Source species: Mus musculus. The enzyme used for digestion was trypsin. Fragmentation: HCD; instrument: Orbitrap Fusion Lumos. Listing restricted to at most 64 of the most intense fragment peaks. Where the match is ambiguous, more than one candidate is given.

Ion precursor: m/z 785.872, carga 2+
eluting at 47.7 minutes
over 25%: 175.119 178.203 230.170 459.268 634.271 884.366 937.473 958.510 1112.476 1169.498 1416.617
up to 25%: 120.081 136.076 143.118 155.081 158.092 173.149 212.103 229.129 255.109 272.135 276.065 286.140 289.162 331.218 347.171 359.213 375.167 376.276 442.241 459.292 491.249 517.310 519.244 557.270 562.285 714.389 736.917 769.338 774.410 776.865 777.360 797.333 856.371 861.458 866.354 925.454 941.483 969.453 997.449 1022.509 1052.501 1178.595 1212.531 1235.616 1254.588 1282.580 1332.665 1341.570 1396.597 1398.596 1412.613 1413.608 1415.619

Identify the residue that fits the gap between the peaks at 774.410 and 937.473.
A residue mass of 163.063, that of tyrosine (Y), matches the observed gap of 163.063.

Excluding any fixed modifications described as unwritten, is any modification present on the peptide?
Yes, modified as follows: a TMT 6/10/11-plex tag on the N-terminus and carbamidomethylation on C2.

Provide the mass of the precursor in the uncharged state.
(m/z − 1.00728) × 2 = 1569.729 Da.

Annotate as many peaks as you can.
[(136.076, "immonium Y"), (158.092, "y1-NH3"), (175.119, "y1"), (230.170, "intact tag"), (272.135, "y2-NH3"), (276.065, "internal C(cam)D"), (286.140, "internal IDG"), (289.162, "y2"), (331.218, "a1"), (359.213, "b1"), (442.241, "y4-NH3"), (459.268, "y4"), (491.249, "a2"), (519.244, "b2"), (557.270, "y5-NH3"), (634.271, "b3"), (769.338, "a4"), (774.410, "y7"), (776.865, "precursor-H2O++"), (777.360, "precursor-NH3++"), (797.333, "b4"), (856.371, "a5"), (866.354, "b5-H2O"), (884.366, "b5"), (937.473, "y8"), (969.453, "a6"), (997.449, "b6"), (1052.501, "y9"), (1112.476, "b7"), (1169.498, "b8"), (1212.531, "y10"), (1254.588, "a9"), (1282.580, "b9")]

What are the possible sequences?
(tmt)-EC(cam)DYSIDGINR (almost certain)

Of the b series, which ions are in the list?
b1, b2, b3, b4, b5, b6, b7, b8 and b9.

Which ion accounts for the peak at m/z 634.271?
The signal at m/z 634.271 is annotated b3: the first 3 residues (ECD), charge 1+.